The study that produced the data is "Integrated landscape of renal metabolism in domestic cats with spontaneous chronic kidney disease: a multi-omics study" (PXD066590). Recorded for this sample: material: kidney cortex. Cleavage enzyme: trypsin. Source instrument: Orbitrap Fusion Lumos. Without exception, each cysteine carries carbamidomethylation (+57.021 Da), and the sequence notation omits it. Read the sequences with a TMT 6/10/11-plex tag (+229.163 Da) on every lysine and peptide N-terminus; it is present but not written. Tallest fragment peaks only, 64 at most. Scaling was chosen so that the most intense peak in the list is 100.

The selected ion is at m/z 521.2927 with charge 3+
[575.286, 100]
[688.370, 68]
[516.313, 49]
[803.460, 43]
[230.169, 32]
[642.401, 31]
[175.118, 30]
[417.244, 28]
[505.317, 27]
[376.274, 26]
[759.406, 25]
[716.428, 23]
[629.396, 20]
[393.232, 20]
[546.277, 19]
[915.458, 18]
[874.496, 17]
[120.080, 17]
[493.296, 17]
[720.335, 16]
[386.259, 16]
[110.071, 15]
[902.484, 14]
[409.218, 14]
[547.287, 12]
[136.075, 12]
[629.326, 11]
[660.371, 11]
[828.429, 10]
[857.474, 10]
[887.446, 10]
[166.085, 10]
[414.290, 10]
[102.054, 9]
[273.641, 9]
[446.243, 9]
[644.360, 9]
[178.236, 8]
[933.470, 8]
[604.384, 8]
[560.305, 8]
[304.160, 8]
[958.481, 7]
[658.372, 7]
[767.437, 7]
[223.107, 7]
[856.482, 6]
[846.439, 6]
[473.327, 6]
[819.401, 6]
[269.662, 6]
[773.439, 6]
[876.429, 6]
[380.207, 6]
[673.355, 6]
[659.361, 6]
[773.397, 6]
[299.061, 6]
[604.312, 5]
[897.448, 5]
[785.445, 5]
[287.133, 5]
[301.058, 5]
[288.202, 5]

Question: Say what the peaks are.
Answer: 175.12 [y1 +R]; 304.16 [y2 +E]; 417.24 [y3 +L]; 516.31 [y4 +V]; 629.40 [y5 +L]; 716.43 [y6 +S]; 803.46 [y7 +S]; 874.50 [y8 +A]; 446.24 [b2 +ES]; 575.29 [b3 +E]; 688.37 [b4 +I]; 759.41 [b5 +A]; 846.44 [b6 +S]; 933.47 [b7 +S]; 287.13 [y2-NH3]; 785.45 [y7-H2O]; 393.23 [y7-H2O 2+]; 856.48 [y8-H2O]; 857.47 [y8-NH3]; 828.43 [b6-H2O]; 915.46 [b7-H2O]; 547.29 [a3]; 660.37 [a4]; 102.05 [imm E]; 230.17 [tag ion]

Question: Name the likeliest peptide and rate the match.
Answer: ESEIASSLVLER
Match confidence: confident

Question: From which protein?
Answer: Single-stranded DNA-binding protein, mitochondrial (SSBP1, A0ABI7YWW2), residues 17 to 28.